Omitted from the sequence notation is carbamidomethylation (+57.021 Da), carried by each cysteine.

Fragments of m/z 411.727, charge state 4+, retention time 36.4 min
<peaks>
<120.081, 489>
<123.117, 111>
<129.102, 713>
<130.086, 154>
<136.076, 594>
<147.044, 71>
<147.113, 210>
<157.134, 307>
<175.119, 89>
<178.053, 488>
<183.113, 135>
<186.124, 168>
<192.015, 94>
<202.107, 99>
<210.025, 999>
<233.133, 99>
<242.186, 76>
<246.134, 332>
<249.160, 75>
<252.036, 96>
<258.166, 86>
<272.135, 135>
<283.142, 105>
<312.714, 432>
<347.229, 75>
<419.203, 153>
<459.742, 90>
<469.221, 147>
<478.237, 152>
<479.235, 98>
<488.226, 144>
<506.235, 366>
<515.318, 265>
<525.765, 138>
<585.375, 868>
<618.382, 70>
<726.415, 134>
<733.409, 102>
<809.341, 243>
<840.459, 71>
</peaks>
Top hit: RDFSIGKNPNPASIK
P(correct): 99%
Mods: none
Formula: C72H118N22O22
Calculated monoisotopic mass: 1642.8791 Da
Bonds covered: 8 of 14
Protein match: Photosystem I reaction center subunit II (psaD, D1J785)
Species: Ectocarpus siliculosus
Peak labels:
<peaks>
<120.081, 489> [immonium F]
<123.117, 111> [unassigned]
<129.102, 713> [y1-H2O]
<130.086, 154> [y1-NH3]
<136.076, 594> [unassigned]
<147.044, 71> [unassigned]
<147.113, 210> [y1]
<157.134, 307> [unassigned]
<175.119, 89> [unassigned]
<178.053, 488> [unassigned]
<183.113, 135> [unassigned]
<186.124, 168> [unassigned]
<192.015, 94> [unassigned]
<202.107, 99> [unassigned]
<210.025, 999> [unassigned]
<233.133, 99> [unassigned]
<242.186, 76> [y2-H2O]
<246.134, 332> [unassigned]
<249.160, 75> [y5-H2O^2]
<252.036, 96> [unassigned]
<258.166, 86> [y5^2]
<272.135, 135> [b2]
<283.142, 105> [internal-NPA]
<312.714, 432> [unassigned]
<347.229, 75> [y3]
<419.203, 153> [b3]
<459.742, 90> [b8^2]
<469.221, 147> [unassigned]
<478.237, 152> [a4]
<479.235, 98> [unassigned]
<488.226, 144> [b4-H2O]
<506.235, 366> [b4]
<515.318, 265> [y5]
<525.765, 138> [unassigned]
<585.375, 868> [unassigned]
<618.382, 70> [unassigned]
<726.415, 134> [y7]
<733.409, 102> [unassigned]
<809.341, 243> [unassigned]
<840.459, 71> [y8]
</peaks>

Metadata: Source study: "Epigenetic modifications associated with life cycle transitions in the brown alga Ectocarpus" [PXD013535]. Taxon: Ectocarpus siliculosus. The protease here was trypsin. Instrument: Q Exactive HF-X, HCD.